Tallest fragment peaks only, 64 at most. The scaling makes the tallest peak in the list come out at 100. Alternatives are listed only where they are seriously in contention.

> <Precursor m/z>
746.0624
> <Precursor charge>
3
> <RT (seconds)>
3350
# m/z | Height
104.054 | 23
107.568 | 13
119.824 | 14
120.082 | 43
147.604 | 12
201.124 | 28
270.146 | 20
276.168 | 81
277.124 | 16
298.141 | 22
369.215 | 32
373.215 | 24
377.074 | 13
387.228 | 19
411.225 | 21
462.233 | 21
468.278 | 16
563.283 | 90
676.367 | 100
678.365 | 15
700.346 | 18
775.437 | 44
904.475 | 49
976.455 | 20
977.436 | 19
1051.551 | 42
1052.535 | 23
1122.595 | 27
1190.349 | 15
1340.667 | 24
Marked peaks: y2 = 276.168; y4 = 462.233; y5 = 563.283; y6 = 676.367; y7 = 775.437; y8 = 904.475; y9 = 1051.551; y10 = 1122.595; y12 = 1340.667; b2 = 201.124; b4 = 387.228; b3-18 = 270.146; b4-18 = 369.215; b5-18 = 468.278; int PEA = 298.141; int PEAL = 411.225; imm(M) = 104.054; imm(F) = 120.082
Peptide: LSSVVPEALSMAFEVLTADTR
ID confidence: confident, 99%
Mods: none | Theoretical neutral mass: 2235.1457 Da | Intensity explained: 78% | Cleavages seen: 11 of 20 | From protein: Hydrogenase maturation factor HypA (hypA, A0A4P6HKZ4) | Protein positions: 36-56

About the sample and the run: Digestion of the proteins employed trypsin. These are HCD spectra acquired on Orbitrap Exploris 480.